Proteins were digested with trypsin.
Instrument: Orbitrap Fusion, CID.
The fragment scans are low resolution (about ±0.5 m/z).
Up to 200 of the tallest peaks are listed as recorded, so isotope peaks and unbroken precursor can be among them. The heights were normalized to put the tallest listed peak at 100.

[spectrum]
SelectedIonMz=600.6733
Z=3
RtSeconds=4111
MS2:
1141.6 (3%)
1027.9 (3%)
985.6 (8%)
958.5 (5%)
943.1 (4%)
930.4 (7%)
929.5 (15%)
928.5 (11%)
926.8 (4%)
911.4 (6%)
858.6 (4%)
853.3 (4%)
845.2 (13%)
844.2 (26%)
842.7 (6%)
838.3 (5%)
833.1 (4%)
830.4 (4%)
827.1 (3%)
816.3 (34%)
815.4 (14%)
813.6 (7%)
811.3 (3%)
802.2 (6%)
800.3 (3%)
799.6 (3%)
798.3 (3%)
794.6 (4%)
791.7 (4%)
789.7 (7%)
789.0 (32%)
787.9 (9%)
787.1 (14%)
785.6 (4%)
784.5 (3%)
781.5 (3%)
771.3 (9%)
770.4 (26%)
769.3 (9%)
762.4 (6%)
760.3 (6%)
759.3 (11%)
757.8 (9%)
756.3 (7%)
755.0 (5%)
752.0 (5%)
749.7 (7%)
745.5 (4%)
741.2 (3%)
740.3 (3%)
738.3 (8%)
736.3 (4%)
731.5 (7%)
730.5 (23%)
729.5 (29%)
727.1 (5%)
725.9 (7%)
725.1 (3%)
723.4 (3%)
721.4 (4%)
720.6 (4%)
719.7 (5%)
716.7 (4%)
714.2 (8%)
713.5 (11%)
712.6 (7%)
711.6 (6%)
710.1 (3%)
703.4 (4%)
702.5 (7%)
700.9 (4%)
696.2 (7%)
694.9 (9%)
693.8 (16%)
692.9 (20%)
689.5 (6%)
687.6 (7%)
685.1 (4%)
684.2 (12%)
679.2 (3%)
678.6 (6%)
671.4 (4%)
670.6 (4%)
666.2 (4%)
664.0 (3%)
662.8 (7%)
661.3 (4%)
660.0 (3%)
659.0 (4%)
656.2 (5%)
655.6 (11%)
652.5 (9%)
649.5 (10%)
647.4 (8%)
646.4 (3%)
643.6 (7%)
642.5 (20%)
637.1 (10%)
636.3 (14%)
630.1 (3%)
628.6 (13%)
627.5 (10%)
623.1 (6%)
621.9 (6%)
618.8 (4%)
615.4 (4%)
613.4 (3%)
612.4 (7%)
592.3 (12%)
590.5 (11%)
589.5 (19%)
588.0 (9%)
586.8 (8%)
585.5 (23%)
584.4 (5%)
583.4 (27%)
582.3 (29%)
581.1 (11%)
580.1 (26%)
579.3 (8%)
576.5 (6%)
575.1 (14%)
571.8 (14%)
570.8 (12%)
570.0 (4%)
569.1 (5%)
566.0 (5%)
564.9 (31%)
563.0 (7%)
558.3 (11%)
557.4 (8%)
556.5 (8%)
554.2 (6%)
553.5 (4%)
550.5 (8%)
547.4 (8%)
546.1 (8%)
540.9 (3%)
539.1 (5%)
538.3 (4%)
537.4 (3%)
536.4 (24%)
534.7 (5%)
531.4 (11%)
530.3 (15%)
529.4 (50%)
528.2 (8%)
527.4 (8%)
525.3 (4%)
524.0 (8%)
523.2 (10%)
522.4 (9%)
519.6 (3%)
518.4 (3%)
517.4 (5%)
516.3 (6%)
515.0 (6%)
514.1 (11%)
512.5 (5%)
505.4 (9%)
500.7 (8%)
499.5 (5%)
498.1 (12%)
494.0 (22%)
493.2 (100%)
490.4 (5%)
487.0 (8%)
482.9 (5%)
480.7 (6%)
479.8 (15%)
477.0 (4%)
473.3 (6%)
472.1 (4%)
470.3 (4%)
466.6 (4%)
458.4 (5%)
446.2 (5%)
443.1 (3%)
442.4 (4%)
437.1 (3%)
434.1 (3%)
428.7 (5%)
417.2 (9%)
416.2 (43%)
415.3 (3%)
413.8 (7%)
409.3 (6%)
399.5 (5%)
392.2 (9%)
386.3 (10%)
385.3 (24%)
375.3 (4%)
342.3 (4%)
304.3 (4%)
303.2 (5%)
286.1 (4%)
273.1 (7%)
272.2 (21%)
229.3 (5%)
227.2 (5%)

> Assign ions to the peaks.
| m/z | ion |
|---|---|
| 303.2 | y2+ +QR |
| 416.2 | y3+ +I |
| 529.4 | y4+ +L |
| 642.5 | y5+ +L |
| 729.5 | y6+ +S |
| 628.6 | y10++ |
| 815.4 | y13++ +DQM |
| 844.2 | y14++ +G |
| 958.5 | b8+ |
| 479.8 | b8++ |
| 536.4 | b9++ +L |
| 580.1 | b10++ +S |
| 636.3 | b11++ +L |
| 692.9 | b12++ +L |
| 417.2 | y3+ iso1 |
| 530.3 | y4+ iso1 |
| 643.6 | y5+ iso1 |

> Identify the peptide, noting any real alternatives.
IGDQMQRELSLLIQR (secure)

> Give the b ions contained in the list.
b8, b9, b10, b11 and b12.

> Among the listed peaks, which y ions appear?
y2, y3, y4, y5, y6, y10, y13 and y14.